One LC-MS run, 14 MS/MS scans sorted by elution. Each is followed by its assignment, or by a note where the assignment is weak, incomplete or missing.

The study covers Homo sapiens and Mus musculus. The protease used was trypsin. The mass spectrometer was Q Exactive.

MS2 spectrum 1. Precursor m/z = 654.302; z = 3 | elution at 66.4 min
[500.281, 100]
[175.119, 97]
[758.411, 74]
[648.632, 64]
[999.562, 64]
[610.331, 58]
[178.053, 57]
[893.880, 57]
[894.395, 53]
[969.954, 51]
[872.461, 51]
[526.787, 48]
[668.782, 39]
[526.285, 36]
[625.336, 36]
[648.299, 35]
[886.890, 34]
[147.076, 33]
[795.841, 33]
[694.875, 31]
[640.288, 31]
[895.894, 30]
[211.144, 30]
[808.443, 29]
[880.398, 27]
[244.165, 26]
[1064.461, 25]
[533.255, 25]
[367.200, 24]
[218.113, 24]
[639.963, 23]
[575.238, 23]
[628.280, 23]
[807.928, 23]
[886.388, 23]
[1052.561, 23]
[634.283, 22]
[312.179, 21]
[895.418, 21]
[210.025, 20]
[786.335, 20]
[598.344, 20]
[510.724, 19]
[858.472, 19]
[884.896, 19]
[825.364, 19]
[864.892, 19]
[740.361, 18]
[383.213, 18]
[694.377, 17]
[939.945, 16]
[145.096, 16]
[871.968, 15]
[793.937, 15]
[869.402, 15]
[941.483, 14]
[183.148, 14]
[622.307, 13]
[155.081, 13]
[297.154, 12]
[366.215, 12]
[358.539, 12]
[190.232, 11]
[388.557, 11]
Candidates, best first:
1. ATSLGRPEEEEDELAHR with a sodium ion in place of a proton (+21.982 Da); the site is not settled (0.90)
Protein match: Oxygen-dependent coproporphyrinogen-III oxidase, mitochondrial (CPOX, P36551)
Ion assignments:
145.10	a2
155.08	b2-18
175.12	y1
312.18	y2
383.21	y3
510.72	y8^2
575.24	y9^2
625.34	y5
648.30	precursor-18^3
648.63	precursor-17^3
668.78	b12^2
740.36	y6
786.34	y13-17^2
825.36	b15^2
869.40	y7
884.90	b16-18^2
886.39	y15-17^2
886.89	y15-17^2 13C
893.88	b16^2
941.48	b9

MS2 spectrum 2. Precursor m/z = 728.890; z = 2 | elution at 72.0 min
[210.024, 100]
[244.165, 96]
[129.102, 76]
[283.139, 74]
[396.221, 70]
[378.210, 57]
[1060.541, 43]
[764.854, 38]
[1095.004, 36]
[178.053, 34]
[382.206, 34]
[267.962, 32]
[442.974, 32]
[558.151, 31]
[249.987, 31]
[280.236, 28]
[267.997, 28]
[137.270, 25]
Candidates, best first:
1. KAN(+0.98)TKAPTDIDGPK (0.25)
2. KANTKAPTDIDGPK with an M+1 precursor (0.10)
The 1 Da shift has two readings: isotope or deamidation.
Ion assignments, assuming the first:
129.10	y1-18
244.17	y2

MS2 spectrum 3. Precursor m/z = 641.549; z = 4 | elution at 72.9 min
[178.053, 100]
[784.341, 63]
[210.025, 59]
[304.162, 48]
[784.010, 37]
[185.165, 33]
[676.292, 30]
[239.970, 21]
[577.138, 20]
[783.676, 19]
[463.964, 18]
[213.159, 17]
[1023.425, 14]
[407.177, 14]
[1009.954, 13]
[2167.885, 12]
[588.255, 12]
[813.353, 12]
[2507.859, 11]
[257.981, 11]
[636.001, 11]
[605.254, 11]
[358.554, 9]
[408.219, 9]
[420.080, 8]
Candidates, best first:
1. IVSENPQREAC(+57.02)SYTIHAEGDER with an M+2 precursor (0.90)
Share of listed intensity explained: 49% | Bonds covered: 6 of 21 | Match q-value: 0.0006 | Protein match: Malonate--CoA ligase ACSF3, mitochondrial (ACSF3, Q4G176) | Order taken from the database: I1-V2, S3-N5, P6-I15, E18-D20, E21-R22
Ion assignments:
185.17	a2
213.16	b2
304.16	y2
407.18	y7^2
605.25	y5
676.29	y6
783.68	y20^3
784.01	y20^3 13C
784.34	y20^3 13C2
813.35	y7
1009.95	y17^2

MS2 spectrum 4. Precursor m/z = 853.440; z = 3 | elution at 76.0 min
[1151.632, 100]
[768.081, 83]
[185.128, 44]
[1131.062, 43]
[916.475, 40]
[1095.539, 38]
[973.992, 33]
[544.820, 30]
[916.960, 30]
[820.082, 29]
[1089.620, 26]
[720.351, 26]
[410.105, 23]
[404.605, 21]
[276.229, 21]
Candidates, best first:
1. ALLAN(+0.98)QDSGEVQQDPKYQGLRAR (0.30)
2. ALLANQ(+0.98)DSGEVQQDPKYQGLRAR (0.05)
The peaks do not settle the modification site.
Ion assignments, assuming the first:
185.13	b2
544.82	y9^2
916.48	y16^2
973.99	y17^2
1095.54	y19^2
1131.06	y20^2

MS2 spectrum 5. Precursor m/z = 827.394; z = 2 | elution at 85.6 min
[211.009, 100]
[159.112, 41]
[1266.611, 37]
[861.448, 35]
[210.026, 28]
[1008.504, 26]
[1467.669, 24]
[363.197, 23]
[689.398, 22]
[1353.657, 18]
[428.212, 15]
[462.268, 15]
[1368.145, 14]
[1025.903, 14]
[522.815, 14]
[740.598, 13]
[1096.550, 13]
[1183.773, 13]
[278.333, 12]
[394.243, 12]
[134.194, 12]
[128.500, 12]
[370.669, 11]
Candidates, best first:
1. SVGGSGGGSFGDNLVTRS (0.90)
Share of listed intensity explained: 46% | Bonds covered: 8 of 17 | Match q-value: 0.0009 | Order taken from the database: S1-V2, G6-S9, G11-D12, N13-L14, T16-S18
Ion assignments:
159.11	a2
363.20	y3
462.27	y4
689.40	y6
861.45	y8
1008.50	y9
1266.61	y13
1353.66	y14
1467.67	y16

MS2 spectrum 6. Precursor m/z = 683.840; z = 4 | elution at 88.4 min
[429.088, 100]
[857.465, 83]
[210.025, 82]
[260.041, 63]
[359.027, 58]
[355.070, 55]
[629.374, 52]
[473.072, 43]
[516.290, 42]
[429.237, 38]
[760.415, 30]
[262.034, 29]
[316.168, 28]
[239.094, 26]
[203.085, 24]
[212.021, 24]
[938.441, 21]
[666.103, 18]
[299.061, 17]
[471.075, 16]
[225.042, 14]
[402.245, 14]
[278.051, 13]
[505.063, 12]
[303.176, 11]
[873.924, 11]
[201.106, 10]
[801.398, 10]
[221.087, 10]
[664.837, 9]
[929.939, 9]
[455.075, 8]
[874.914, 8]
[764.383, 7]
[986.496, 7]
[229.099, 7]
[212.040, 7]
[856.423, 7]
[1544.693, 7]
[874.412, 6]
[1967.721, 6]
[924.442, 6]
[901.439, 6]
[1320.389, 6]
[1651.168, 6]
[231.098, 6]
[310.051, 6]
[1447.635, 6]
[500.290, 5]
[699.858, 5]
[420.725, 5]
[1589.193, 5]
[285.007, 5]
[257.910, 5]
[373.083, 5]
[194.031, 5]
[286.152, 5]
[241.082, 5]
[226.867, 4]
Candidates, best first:
1. AMIIAERQKN(+0.98)GDTSTEEPMLNVQR (0.85)
Share of listed intensity explained: 33% | Bonds covered: 11 of 23 | Protein match: Small ribosomal subunit protein mS34 (MRPS34, P82930) | Order taken from the database: A1-M2, I4-A5, E6-D12, T13-E16, Q23-R24
Ion assignments:
203.09	b2
286.15	y2-17
303.18	y2
316.17	b3
402.25	y3
420.73	y7-17^2
429.24	y7^2
500.29	b5
516.29	y4
629.37	y5
664.84	b12^2
760.42	y6
857.47	y7
873.92	b16^2
938.44	b17^2

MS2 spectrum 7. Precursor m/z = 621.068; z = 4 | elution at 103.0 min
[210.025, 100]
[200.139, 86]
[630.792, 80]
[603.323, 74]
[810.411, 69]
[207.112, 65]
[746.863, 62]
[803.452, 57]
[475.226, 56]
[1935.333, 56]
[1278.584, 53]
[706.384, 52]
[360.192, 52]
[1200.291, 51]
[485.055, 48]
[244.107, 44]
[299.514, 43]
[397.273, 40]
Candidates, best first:
1. FAKPVYPGQTLQTEMWKEGNR with an M+1 precursor (0.90)
Share of listed intensity explained: 45% | Bonds covered: 6 of 20 | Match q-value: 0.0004 | Order taken from the database: F1-Y6, G8-Q9, T10-L11, Q12-W16, E18-R21
Ion assignments:
360.19	int. PVY
475.23	y4
603.32	y5
630.79	y10-18^2
706.38	b6
746.86	y12^2
803.45	b7
1278.58	y10

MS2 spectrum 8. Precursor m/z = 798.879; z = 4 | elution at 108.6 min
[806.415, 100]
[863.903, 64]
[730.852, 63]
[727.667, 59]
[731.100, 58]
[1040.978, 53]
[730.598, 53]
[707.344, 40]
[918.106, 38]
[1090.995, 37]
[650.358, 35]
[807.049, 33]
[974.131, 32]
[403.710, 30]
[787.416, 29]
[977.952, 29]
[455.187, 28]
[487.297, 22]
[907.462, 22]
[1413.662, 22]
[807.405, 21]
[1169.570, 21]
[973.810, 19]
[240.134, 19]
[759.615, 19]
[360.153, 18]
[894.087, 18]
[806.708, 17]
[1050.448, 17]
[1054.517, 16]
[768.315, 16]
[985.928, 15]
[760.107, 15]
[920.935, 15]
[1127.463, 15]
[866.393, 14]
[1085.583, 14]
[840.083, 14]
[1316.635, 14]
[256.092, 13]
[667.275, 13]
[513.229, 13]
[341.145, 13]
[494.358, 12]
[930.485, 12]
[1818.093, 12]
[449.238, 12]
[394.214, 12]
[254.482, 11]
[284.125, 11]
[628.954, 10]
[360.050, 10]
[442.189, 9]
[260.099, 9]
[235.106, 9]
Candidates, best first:
1. ASDPAAYVSHLPVHQDGSC(+57.02)N(+0.98)GLQHYAALGR (0.85)
Share of listed intensity explained: 35% | Bonds covered: 10 of 29 | Protein match: DNA-directed RNA polymerase, mitochondrial (POLRMT, O00411) | Order taken from the database: A1-D3, P4-A5, Y7-V8, S9-L11, P12-V13, H14-N20, G21-Q23, A26-R30
Ion assignments:
256.09	b3-18
394.21	y7^2
442.19	b5
487.30	y5
513.23	b6
628.95	y17^3
650.36	y6
730.60	y27^4
730.85	y27^4 13C
731.10	y27^4 13C2
787.42	y7
806.71	y22^3
807.05	y22^3 13C
894.09	y24^3
973.81	y27^3
1040.98	y19^2
1085.58	y10

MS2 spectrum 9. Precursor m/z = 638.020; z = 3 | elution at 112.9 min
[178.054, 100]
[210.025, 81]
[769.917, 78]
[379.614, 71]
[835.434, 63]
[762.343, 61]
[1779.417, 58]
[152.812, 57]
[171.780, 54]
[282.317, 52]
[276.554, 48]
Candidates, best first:
1. KLMELIKYM(+15.99)LQDTLR with an M+1 precursor (0.25)
Ion assignments:
769.92	y12^2
835.43	y13^2

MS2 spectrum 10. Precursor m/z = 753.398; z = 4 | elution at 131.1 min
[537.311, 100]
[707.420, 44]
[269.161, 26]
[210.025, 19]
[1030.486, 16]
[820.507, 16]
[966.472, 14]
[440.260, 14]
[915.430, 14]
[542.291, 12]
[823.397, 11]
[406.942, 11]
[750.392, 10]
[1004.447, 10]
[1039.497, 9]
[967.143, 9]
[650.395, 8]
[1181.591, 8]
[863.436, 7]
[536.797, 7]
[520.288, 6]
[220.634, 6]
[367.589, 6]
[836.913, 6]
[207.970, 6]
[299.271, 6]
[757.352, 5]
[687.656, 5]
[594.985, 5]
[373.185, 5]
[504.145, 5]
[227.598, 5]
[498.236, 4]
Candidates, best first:
1. VCQGEREMAGDNKLLGQFTLIGIPPAPR (0.90)
Share of listed intensity explained: 63% | Bonds covered: 8 of 27 | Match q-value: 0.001 | Order taken from the database: V1-A9, G10-Q17, F18-T19, P25-R28
Ion assignments:
220.63	y4^2
269.16	y5^2
440.26	y4
520.29	y5-17
537.31	y5
650.40	y6
707.42	y7
757.35	b14-18^2
820.51	y8
915.43	b17^2
1004.45	b9
1030.49	b19-18^2
1039.50	b19^2

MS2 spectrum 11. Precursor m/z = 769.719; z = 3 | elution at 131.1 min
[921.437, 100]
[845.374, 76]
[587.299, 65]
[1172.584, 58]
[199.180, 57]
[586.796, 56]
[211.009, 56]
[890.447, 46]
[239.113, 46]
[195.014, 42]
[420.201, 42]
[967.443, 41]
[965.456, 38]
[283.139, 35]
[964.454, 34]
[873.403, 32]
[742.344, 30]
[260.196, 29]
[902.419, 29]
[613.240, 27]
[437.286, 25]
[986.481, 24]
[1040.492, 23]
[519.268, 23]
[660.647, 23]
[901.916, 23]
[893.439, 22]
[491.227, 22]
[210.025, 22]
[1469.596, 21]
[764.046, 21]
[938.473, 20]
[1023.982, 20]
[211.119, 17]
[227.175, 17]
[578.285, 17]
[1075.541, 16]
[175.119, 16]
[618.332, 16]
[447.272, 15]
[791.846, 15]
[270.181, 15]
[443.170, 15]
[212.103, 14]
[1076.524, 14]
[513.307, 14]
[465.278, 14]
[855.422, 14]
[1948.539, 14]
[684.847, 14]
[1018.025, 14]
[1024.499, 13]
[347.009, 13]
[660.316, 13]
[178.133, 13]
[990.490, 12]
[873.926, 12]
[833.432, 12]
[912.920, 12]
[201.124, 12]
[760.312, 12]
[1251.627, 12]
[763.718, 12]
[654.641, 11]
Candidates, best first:
1. MPGQC(+57.02)SVLLFPGQGSQVVGMGR with an M+2 precursor (0.99)
Share of listed intensity explained: 29% | Bonds covered: 11 of 21 | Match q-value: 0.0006 | Protein match: Malonyl-CoA-acyl carrier protein transacylase, mitochondrial (MCAT, Q8IVS2) | Order taken from the database: M1-V7, G12-Q13, S15-Q16, G19-G21
Ion assignments:
175.12	y1
283.14	int. PGQ
420.20	y4
443.17	int. PGQC(+57.02)
519.27	y5
578.29	y12-17^2
586.80	y12^2
587.30	y12^2 13C
618.33	y6
760.31	b7
833.43	y8
873.40	b8
890.45	y9
986.48	b9
1075.54	y11
1172.58	y12

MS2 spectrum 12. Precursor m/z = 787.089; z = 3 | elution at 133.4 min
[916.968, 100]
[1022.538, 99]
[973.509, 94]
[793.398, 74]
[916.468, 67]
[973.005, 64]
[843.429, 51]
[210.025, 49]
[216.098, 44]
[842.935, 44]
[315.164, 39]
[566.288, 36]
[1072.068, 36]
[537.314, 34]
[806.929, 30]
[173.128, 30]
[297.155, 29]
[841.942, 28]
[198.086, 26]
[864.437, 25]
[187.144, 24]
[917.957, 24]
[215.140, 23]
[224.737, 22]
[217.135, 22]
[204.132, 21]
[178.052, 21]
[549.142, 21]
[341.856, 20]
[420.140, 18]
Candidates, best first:
1. NTVVLFVPQQEAWVVERMGR with an M+1 precursor (0.90)
Share of listed intensity explained: 63% | Bonds covered: 6 of 19 | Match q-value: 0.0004 | Protein match: Stomatin-like protein 2, mitochondrial (STOML2, Q9UJZ1) | Order taken from the database: N1-T2, P8-R20
Ion assignments:
198.09	b2-18
216.10	b2
297.16	b3-18
315.16	b3
793.40	y13^2
842.94	y14^2
843.43	y14^2 13C
916.47	y15^2
916.97	y15^2 13C
973.01	y16^2
973.51	y16^2 13C
1022.54	y17^2
1072.07	y18^2

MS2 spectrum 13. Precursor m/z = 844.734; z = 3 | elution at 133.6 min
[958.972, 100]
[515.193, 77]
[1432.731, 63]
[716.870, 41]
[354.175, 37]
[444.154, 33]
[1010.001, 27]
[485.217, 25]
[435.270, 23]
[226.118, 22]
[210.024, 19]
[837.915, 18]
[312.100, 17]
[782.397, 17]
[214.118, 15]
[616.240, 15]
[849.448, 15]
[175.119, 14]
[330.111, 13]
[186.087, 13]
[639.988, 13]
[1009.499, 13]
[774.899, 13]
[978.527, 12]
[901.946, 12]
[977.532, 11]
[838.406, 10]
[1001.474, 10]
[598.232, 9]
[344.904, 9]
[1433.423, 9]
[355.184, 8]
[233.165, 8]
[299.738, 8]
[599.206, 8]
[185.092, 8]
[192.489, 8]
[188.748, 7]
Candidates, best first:
1. C(+39.99)SVNATPQQMPQTEKAVEDFLR (0.40)
Ion assignments:
175.12	y1
186.09	int. NA
214.12	int. VN
226.12	int. PQ
312.10	b3-18
330.11	b3
354.18	int. PQQ
435.27	y3
444.15	b4
485.22	int. PQQM
515.19	b5
598.23	b6-18
599.21	b6-17
616.24	b6
716.87	y12^2
782.40	y13^2
837.92	y14-17^2
849.45	y7
901.95	y15-17^2
958.97	y16^2
977.53	y8
978.53	y8 13C
1009.50	y17^2
1010.00	y17^2 13C
1432.73	y12

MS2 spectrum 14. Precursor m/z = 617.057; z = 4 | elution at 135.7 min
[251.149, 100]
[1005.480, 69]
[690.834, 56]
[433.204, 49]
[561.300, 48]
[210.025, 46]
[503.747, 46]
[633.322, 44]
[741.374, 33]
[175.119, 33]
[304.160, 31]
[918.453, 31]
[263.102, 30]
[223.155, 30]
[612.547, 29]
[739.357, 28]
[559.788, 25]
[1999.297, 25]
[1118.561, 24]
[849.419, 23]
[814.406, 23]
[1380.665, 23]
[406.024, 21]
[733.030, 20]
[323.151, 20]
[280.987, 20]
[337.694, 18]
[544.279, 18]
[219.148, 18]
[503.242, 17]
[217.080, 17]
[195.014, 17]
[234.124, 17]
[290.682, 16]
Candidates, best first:
1. GKPEELSMSKC(+57.02)VLSNNSISEVR with an M+1 precursor (0.80)
Ion assignments:
175.12	y1
503.24	y9^2
503.75	y9^2 13C
544.28	b10^2
559.79	y10^2
612.55	precursor-17^4
741.37	b7
918.45	y8
1005.48	y9
1118.56	y10